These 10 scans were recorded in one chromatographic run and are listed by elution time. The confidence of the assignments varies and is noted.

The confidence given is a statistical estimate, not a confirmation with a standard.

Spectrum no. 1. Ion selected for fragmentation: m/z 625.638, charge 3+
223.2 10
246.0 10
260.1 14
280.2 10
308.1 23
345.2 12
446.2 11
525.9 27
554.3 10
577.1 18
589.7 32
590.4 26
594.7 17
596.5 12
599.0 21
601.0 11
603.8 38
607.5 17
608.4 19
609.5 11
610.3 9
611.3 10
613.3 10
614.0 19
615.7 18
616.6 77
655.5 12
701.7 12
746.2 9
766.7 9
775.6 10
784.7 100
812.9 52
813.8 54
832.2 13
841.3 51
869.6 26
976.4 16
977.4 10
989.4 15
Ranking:
- HIAEDSDRK(+57.02)YEEVAR, 40%
- HIAEDSD(+57.02)RKYEEVAR, 10%
- HIAEDSDRKYE(+57.02)EVAR, 5%
- H(+57.02)IAEDSDRKYEEVAR, 5%
Fragment assignments under the best match: 812.9 = y13++, 869.6 = y14++, 345.2 = y3+, 701.7 = b11++, 655.5 = y10++, 554.3 = y8++, 223.2 = a2+, 246.0 = y2+

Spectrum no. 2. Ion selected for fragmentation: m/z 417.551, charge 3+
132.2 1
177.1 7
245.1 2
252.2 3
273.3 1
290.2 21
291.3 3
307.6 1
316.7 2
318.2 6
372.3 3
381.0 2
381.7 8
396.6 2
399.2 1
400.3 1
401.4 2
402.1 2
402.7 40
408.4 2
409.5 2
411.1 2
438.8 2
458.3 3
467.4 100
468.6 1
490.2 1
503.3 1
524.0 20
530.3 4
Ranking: no reliable match

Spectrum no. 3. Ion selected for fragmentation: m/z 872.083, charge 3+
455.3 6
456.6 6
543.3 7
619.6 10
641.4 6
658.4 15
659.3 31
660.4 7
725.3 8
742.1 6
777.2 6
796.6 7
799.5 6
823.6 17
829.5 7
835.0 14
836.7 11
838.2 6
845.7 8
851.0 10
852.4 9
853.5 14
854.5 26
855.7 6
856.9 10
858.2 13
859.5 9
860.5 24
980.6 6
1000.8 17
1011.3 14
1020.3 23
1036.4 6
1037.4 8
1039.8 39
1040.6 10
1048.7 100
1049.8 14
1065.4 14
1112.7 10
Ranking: none found

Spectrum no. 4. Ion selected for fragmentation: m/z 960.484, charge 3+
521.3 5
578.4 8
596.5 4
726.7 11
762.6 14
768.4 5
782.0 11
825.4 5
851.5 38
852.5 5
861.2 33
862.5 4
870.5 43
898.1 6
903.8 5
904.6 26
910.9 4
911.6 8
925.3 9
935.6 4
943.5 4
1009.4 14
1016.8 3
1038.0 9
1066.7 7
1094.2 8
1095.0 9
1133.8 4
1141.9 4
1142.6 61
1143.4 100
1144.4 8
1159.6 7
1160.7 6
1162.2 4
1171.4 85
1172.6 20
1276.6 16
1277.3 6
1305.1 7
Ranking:
- GLTGPIGPP(+15.99)GPAGAPGDKGEAGPSGPP(+15.99)GPTGAR, 25%
Fragment assignments: 1171.4 = y27++, 1142.6 = y26++, 870.5 = y30+++, 851.5 = y29+++, 861.2 = y19++, 1276.6 = y29++, 1009.4 = y11+ or y23++, 726.7 = y16++, 925.3 = y21++, 1094.2 = y25++, 578.4 = b7-H2O+, 1066.7 = y12+, 1159.6 = b14+, 1160.7 = b14+ isotope, 768.4 = y8+, 825.4 = y9+, 521.3 = b6-H2O+, 596.5 = b7+

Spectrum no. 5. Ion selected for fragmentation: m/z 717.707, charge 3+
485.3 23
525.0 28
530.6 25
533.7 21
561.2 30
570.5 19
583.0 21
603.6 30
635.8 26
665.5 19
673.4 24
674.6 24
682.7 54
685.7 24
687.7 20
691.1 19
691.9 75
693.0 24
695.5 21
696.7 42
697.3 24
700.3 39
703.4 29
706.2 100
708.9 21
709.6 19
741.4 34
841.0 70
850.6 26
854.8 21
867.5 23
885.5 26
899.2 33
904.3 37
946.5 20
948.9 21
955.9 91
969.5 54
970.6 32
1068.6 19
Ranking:
- EILDSRGNPTVEVDLH(+57.02)TAK, 25%
- EILDSRGNPTVEVD(+57.02)LHTAK, 10%
Fragment assignments under the best match: 706.2 = b13++, 841.0 = y15++, 969.5 = y8+, 741.4 = y6+, 970.6 = y8+ isotope, 561.2 = y15+++, 885.5 = b8+, 485.3 = y8++, 867.5 = b8-H2O+, 583.0 = b11-H2O++, 691.1 = y12++, 1068.6 = y9+

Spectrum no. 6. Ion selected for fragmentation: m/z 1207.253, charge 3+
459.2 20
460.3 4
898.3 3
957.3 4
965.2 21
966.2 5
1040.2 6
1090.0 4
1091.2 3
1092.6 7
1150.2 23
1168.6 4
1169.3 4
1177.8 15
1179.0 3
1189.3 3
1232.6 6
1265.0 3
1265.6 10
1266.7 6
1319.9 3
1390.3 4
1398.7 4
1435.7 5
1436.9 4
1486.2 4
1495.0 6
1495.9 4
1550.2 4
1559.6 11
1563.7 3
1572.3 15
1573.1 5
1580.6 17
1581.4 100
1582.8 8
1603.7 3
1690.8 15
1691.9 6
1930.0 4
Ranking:
- GDNQSPIELHTKDIKHDPSLQPWSASYDPGSAK picked at isotope +1, 15%
- GDNQSPIELHTKDIKHDPSLQ(+0.98)PWSASYDPGSAK, 10%
- GDN(+0.98)QSPIELHTKDIKHDPSLQPWSASYDPGSAK, 10%
Fragment assignments under the best match: 1150.2 = y21++, 965.2 = b17++, 459.2 = y5+, 1580.6 = b28++, 1690.8 = y16+, 1177.8 = b21++, 1559.6 = y28++, 1265.6 = y12+, 1092.6 = y20++, 1691.9 = y16+ isotope, 1040.2 = y28+++, 1266.7 = y12+ isotope, 1435.7 = b13+, 1436.9 = b13+ isotope, 1168.6 = y11+, 1550.2 = y28-H2O++, 460.3 = y5+ isotope, 1265.0 = y23++

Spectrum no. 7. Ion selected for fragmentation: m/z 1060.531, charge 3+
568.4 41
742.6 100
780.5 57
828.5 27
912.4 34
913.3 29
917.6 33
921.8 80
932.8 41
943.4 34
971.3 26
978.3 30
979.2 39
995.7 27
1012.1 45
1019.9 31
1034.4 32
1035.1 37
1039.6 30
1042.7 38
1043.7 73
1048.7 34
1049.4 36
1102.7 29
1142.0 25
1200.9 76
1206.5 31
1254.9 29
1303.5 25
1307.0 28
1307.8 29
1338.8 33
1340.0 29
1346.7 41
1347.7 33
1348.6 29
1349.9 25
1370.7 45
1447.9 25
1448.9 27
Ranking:
- LGVTADDVKNVIIWGN(+0.98)HSSTQYPDVNHAK, 85%
Taxon: Mus musculus
Fragment assignments: 742.6 = y13++, 921.8 = y16++, 1200.9 = b22++, 780.5 = y7+, 1012.1 = b28+++, 568.4 = y5+, 1346.7 = y12+, 943.4 = y8+, 1347.7 = y12+ isotope, 1338.8 = b13+, 917.6 = b17++, 1034.4 = y18++, 978.3 = y17++, 1340.0 = b13+ isotope, 1254.9 = y22++, 1307.0 = b24++, 995.7 = b19-H2O++, 828.5 = y15++, 971.3 = y26+++

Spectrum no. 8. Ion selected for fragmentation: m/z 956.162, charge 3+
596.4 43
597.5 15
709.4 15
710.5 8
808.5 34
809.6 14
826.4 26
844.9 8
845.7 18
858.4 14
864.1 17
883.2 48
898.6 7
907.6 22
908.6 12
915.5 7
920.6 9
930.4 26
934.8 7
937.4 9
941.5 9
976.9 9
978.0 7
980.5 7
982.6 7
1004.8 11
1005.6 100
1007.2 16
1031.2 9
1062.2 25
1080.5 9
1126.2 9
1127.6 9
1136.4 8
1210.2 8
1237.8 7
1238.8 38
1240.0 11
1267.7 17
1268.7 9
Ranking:
- (+57.02)-GYLGPEQLPDC(+57.02)LKGC(+57.02)DVVVIPAGVPR, 20%
- GYLGPEQLPDC(+57.02)LK(+57.02)GC(+57.02)DVVVIPAGVPR, 5%
- GYLGPEQLPDC(+57.02)LKGC(+57.02)D(+57.02)VVVIPAGVPR, 5%
Fragment assignments under the best match: 596.4 = y6+, 1238.8 = y23++, 808.5 = y8+, 826.4 = y23+++, 907.6 = y9+, 864.1 = y24+++, 597.5 = y6+ isotope, 709.4 = y7+, 809.6 = y8+ isotope, 908.6 = y9+ isotope, 976.9 = y18++, 1127.6 = b10+, 1210.2 = y22++, 710.5 = y7+ isotope, 980.5 = b17++, 915.5 = b8+

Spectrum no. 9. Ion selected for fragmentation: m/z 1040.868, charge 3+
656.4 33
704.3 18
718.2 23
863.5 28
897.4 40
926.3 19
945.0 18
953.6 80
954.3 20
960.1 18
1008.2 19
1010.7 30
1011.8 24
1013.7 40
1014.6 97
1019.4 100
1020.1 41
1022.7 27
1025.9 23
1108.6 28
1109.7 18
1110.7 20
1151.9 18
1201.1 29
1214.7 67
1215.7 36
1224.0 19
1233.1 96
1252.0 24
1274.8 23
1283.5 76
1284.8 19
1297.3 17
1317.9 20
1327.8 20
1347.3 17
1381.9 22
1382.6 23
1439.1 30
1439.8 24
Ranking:
- LEALKTPGTWSHITEQIGM(+15.99)FSFTGLNPK picked at isotope +1, 55%
- LEALKTPGTWSHITEQ(+0.98)IGM(+15.99)FSFTGLNPK, 25%
Fragment assignments under the best match: 953.6 = b17++, 1283.5 = y23++, 1214.7 = y11+, 897.4 = b16++, 1215.7 = y11+ isotope, 656.4 = b6+, 1439.1 = b26++ or y26++, 1010.7 = y9+, 863.5 = y8+, 1011.8 = y9+ isotope, 718.2 = b13++, 1381.9 = b25++, 1327.8 = y12+, 704.3 = b19+++, 1347.3 = y24++

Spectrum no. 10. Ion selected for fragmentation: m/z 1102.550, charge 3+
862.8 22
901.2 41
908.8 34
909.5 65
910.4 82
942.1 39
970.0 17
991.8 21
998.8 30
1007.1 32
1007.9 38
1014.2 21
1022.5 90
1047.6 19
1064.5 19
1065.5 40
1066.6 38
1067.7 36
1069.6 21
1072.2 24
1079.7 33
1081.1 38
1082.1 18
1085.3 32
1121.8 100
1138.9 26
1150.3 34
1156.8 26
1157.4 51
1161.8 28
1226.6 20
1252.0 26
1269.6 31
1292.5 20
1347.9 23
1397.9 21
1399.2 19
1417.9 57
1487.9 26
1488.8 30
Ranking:
- LFSYMYSTAPTPQ(+0.98)PGTGGTPLAGFGYGLPISR, 35%
Fragment assignments: 1121.8 = y23++, 1022.5 = y21++, 909.5 = y19++, 1417.9 = b28++, 1157.4 = y24++, 901.2 = b17++, 1085.3 = b21++, 1488.8 = b13+, 1161.8 = b10+, 1487.9 = y15-H2O+, 1347.9 = y13+, 862.8 = y8+, 1064.5 = b9+

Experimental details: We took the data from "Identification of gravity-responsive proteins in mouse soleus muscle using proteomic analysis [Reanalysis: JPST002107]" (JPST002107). The sample analysed here came from Mus musculus. The proteins underwent trypsin digestion. Setup: LTQ Orbitrap Elite, CID. The fragment scans are low resolution (about ±0.5 m/z).